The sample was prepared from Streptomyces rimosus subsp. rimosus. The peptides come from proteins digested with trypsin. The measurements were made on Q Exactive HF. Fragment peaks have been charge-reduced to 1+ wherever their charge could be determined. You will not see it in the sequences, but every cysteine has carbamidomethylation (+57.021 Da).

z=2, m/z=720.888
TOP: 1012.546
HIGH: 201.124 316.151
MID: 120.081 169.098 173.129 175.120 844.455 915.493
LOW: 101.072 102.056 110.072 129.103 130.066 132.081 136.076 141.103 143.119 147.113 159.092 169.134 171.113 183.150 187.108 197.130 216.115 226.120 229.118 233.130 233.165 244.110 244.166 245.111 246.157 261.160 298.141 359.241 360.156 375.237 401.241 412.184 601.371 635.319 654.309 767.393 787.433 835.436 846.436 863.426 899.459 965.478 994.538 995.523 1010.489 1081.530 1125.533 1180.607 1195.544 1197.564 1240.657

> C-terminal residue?
Arginine, symbol R.

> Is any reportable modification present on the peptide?
No, nothing to report.

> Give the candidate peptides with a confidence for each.
SLDIPAGGELELAR - 99%

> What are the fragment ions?
1012.546 → y10
316.151 → b3
201.124 → b2
173.129 → a2
844.455 → y8
915.493 → y9
175.120 → y1
169.098 → PA internal
141.103 → PA-CO internal
229.118 → LD internal
1240.657 → y12
601.371 → y5
787.433 → y7
359.241 → y3
995.523 → y10-NH3
226.120 → PAG internal
246.157 → y2
298.141 → b3-H2O
994.538 → y10-H2O
412.184 → PAGGE internal
102.056 → E immonium

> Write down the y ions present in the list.
y1, y2, y3, y5, y7, y8, y9, y10 and y12.